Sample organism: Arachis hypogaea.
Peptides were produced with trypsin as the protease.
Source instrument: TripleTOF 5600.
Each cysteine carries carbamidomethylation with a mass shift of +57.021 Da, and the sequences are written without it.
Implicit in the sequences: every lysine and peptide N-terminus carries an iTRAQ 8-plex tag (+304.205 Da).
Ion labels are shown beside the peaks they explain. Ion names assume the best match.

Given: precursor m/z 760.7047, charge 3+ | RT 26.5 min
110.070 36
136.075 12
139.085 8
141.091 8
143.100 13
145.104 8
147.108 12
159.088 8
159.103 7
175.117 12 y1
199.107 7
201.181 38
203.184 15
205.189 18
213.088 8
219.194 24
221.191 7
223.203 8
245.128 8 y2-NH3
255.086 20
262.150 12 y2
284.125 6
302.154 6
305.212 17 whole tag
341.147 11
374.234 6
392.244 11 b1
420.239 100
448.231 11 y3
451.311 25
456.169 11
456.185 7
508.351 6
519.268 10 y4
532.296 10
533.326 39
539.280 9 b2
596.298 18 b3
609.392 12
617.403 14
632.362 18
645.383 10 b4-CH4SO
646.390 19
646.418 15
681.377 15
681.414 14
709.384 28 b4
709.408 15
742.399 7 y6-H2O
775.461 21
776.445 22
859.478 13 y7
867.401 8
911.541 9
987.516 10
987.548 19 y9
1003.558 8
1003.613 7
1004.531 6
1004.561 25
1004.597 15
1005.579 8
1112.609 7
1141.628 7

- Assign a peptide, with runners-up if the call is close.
  SM(+15.99)GLPDQDEGAVQLAWSR
Chance of being right: 99%

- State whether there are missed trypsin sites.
  None present.